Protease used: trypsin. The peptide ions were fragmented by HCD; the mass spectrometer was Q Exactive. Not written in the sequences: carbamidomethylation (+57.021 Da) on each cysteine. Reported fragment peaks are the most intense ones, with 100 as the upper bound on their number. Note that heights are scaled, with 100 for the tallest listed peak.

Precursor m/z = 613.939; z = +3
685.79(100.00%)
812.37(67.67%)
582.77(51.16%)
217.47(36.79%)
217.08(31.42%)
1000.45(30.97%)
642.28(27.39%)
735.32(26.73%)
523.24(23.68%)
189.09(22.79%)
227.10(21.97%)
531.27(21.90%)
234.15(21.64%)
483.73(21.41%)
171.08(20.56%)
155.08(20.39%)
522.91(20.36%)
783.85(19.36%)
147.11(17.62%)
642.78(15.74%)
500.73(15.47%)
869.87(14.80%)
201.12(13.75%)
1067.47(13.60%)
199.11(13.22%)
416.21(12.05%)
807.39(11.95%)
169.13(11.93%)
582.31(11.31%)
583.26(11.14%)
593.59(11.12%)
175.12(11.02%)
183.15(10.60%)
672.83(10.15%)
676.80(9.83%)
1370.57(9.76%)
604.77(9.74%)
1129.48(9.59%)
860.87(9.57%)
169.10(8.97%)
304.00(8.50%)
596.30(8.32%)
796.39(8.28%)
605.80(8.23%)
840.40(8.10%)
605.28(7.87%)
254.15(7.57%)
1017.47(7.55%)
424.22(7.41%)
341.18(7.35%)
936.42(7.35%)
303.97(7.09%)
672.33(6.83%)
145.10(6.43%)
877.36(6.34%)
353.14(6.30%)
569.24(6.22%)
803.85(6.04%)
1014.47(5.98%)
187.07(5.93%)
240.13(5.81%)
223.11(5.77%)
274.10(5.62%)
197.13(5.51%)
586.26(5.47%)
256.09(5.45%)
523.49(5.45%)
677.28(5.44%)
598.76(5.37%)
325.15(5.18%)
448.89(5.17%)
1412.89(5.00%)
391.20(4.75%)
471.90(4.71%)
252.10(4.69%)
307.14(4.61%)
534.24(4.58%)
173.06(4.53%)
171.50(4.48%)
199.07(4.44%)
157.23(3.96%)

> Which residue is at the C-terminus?
Lysine, K.

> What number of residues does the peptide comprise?
It has 17 residues.

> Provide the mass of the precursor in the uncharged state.
1838.795 Da, obtained as 3 × (m/z − 1.00728).

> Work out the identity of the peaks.
147.11 y1 +K | 234.15 y2 +S | 807.39 y7 | 936.42 y8 +E | 1067.47 y9 +M | 534.24 y9^2 | 598.76 y10^2 +E | 642.28 y11^2 +S | 1370.57 y12 +S | 685.79 y12^2 | 735.32 y13^2 +V | 783.85 y14^2 +P | 522.91 y14^3 | 812.37 y15^2 +G | 869.87 y16^2 +D | 217.08 b2 +TD | 274.10 b3 +G | 803.85 b15^2 | 676.80 y12-H2O^2 | 677.28 y12-NH3^2 | 860.87 y16-H2O^2 | 199.07 b2-H2O | 256.09 b3-H2O | 353.14 b4-H2O | 189.09 a2 | 155.08 internal GP | 169.13 internal PV-CO | 173.06 internal DG | 197.13 internal PV | 254.15 internal GPV | 341.18 internal GPVS

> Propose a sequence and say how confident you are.
#1 TDGPVSSEMESSRNESK (99%)